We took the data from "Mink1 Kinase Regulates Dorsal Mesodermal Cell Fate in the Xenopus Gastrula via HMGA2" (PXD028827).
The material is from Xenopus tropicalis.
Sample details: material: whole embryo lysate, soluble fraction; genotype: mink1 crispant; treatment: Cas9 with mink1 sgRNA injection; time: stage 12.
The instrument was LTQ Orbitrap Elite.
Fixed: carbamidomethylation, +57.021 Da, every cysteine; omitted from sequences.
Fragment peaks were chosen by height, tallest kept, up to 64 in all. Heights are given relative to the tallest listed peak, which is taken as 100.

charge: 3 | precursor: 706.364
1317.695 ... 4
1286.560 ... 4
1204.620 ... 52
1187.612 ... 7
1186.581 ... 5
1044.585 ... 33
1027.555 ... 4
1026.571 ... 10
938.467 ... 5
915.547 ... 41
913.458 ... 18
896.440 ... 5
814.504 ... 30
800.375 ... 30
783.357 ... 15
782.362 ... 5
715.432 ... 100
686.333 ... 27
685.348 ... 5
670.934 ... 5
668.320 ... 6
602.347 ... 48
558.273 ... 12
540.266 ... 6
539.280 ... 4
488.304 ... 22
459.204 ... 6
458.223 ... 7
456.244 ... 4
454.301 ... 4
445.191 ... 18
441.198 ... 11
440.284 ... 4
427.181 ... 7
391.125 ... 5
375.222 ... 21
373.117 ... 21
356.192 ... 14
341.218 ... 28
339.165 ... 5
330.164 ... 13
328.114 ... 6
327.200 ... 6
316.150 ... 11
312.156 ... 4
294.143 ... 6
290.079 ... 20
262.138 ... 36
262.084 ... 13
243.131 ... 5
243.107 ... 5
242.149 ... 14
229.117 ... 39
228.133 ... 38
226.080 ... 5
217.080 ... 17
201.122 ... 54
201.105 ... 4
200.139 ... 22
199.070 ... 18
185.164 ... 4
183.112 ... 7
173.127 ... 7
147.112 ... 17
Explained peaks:
147.112: y1
199.070: int ES-H2O
200.139: int NI-CO
201.122: a2
217.080: int ES
228.133: int NI
229.117: b2
242.149: int LQ
243.107: int QN
243.131: int EL
262.084: int CE-CO
262.138: y2
290.079: int CE
312.156: int SEL-H2O
316.150: b3
327.200: int VLN
330.164: int SEL
341.218: int LNL
356.192: int LQN
373.117: int CET-H2O
375.222: y3
391.125: int CET
427.181: b4-H2O
440.284: int VLNL
445.191: b4
454.301: int LNLL
456.244: int NLLD
458.223: int SELQ
459.204: int ESEL
488.304: y4
540.266: b5-H2O
558.273: b5
602.347: y5
668.320: b6-H2O
686.333: b6
715.432: y6
782.362: b7-H2O
800.375: b7
814.504: y7
896.440: b8-NH3
913.458: b8
915.547: y8
1026.571: y9-H2O
1027.555: y9-NH3
1044.585: y9
1204.620: y10
1286.560: b11-NH3
1317.695: y11
Possible identities: {"VESELQNICETVLNLLDK": "99%"}
Mods: only the fixed ones
Elemental formula: C90H153N23O33S
Calculated monoisotopic mass: 2116.0722 Da
Backbone bonds with an ion: 16 of 17
Measured neutral mass: 2116.070 Da
Stretches of unproven order: V1-E2